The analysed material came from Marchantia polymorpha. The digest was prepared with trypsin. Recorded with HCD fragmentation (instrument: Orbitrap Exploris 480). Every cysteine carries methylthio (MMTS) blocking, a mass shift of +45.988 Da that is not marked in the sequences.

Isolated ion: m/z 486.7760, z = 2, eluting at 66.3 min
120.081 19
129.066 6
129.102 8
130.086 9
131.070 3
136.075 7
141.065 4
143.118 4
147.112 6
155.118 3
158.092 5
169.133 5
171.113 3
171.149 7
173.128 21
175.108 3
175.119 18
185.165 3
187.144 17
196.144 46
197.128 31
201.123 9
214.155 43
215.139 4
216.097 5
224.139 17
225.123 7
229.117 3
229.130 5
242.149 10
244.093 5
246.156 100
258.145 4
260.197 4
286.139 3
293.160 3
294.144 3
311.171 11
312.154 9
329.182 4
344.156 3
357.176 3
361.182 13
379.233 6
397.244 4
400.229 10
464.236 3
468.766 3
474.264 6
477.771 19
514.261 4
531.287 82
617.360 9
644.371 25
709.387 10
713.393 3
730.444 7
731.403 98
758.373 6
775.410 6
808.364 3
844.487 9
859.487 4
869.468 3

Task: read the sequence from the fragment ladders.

Neutral mass 971.537 Da (precursor m/z 486.7760, 2+).

Beginning at water plus a proton (19.018), read the y ions from the C-terminus:
y1 175.119: +156.101 = R
y2 246.156: +71.037 = A
y3 361.182: +115.026 = D
y4 474.264: +113.082 = L/I
y5 531.287: +57.023 = G
y6 644.371: +113.084 = L/I
y7 731.403: +87.032 = S
y8 844.487: +113.084 = L/I
The gap from the last y ion to the whole peptide (MH+) is 128.06, which corresponds to Q

Take a proton (1.007) as the start and read the b series from the N-terminus:
b2 242.149: +241.142 = perhaps L/I + Q (order unknown)
b3 329.182: +87.033 = S

The sequence assigned to this spectrum is QLSLGLDAR, and its computed mass is 971.540 Da. The ladders do not distinguish L from I.

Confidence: 0.99
Fragment annotation: 143.118 -> internal LG-CO; 158.092 -> y1-NH3; 171.113 -> internal LG; 173.128 -> internal LS-CO; 175.119 -> y1; 201.123 -> internal LS; 214.155 -> a2; 224.139 -> b2-H2O; 225.123 -> b2-NH3; 229.117 -> internal LD; 229.130 -> y2-NH3; 242.149 -> b2; 246.156 -> y2; 258.145 -> internal SLG; 286.139 -> internal GLD; 311.171 -> b3-H2O; 312.154 -> b3-NH3; 329.182 -> b3; 344.156 -> y3-NH3; 357.176 -> internal GLDA; 361.182 -> y3; 474.264 -> y4; 477.771 -> precursor-H2O(2+); 514.261 -> y5-NH3; 531.287 -> y5; 644.371 -> y6; 709.387 -> b7-H2O; 713.393 -> y7-H2O; 731.403 -> y7; 844.487 -> y8